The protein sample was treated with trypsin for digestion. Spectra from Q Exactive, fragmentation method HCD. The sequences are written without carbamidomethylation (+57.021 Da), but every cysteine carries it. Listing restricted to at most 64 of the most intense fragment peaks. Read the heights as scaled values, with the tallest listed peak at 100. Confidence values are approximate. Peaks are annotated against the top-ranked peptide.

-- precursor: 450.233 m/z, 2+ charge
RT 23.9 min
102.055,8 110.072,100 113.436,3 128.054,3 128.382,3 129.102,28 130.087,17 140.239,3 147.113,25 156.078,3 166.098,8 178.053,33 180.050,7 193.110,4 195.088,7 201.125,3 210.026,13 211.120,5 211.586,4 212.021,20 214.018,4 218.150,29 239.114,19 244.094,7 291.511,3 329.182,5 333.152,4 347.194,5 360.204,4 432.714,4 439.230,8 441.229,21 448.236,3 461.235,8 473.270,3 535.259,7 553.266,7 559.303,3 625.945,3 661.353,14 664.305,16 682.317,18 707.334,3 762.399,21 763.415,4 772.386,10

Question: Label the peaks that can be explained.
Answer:
imm H 110.072
y2 218.150
y1-H2O 129.102
y1 147.113
y7 762.399
prec-H2O^2+ 441.229
b2 239.114
b6 682.317
y1-NH3 130.087
b6-H2O 664.305
y6 661.353
y4 461.235
imm E 102.055
b4 439.230
b5-H2O 535.259
int NE 244.094
a2 211.120
y3-H2O 329.182
y3 347.194
b6-NH3^2+ 333.152
y2-NH3 201.125

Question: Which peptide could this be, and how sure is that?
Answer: HTSLNEAK, firm

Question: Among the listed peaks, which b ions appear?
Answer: b2, b4 and b6.

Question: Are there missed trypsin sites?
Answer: It has none.

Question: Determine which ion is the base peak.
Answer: It is imm H at m/z 110.072: the immonium ion of histidine.

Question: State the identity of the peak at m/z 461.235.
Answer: The ion observed at m/z 461.235 is y4. It represents the last 4 residues (NEAK), charge 1+.